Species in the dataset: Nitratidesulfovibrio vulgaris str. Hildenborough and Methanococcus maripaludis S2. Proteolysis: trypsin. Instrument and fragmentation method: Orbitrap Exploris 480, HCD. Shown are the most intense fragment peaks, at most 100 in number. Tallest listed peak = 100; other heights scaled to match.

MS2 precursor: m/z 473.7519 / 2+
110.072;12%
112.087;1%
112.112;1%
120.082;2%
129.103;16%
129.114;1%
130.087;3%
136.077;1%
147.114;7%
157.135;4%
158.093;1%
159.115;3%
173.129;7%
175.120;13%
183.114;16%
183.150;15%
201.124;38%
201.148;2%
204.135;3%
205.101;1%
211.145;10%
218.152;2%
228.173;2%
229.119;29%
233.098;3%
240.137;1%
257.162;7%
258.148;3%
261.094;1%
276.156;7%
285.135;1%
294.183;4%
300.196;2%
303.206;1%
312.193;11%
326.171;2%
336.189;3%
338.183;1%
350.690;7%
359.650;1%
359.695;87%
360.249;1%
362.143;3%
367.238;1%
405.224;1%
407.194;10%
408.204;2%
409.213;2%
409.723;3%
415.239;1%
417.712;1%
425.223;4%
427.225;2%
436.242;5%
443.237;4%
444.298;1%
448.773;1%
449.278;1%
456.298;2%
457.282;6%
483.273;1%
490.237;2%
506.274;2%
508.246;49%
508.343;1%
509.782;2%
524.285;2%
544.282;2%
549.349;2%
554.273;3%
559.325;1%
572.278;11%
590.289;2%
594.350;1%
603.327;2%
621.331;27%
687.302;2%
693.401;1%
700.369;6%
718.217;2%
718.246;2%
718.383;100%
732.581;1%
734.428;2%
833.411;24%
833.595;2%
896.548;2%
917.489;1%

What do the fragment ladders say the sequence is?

The neutral mass calculated from the precursor m/z 473.7519 and charge 2+ is 945.489 Da.

The y-ion series, read from the C-terminus, with a start of 19.018 (water plus a proton):
y1 147.114: +128.096 = K
y2 276.156: +129.042 = E
y3 407.194: +131.038 = M
y4 508.246: +101.052 = T
y5 621.331: +113.085 = L/I
y6 718.383: +97.052 = P
y7 833.411: +115.028 = D
From: last y ion; to: whole peptide (MH+); difference: 113.09 = L/I

b series, read from the N-terminus, starting from a proton (1.007):
b2 229.119: +228.112 = a gap that fits D + L/I, or E + V, or M + P (order open)
b3 326.171: +97.052 = P

The peptide that matches is IDPLTMEK, with a calculated mass of 945.484 Da. The steps do not tell L from I, so the letters chosen there are not shown by the ladders.

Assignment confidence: secure
Fragment ions: 147.114 = y1, 276.156 = y2, 407.194 = y3, 508.246 = y4, 621.331 = y5, 718.383 = y6, 359.695 = y6(2+), 833.411 = y7, 229.119 = b2, 326.171 = b3, 129.103 = y1-18, 130.087 = y1-17, 258.148 = y2-18, 490.237 = y4-18, 700.369 = y6-18, 350.690 = y6-18(2+), 408.204 = y7-18(2+), 201.124 = a2, 183.150 = internal PL-28, 205.101 = internal TM-28, 211.145 = internal PL, 233.098 = internal TM, 261.094 = internal ME, 294.183 = internal PLT-18, 312.193 = internal PLT, 443.237 = internal PLTM, 572.278 = internal PLTME
Another precursor seems to contribute: SLHSVPLHFVVKG (3+, m/z 473.94): 204.135 = y2, 303.206 = y3, 338.183 = b3, 524.285 = b5, 734.428 = b7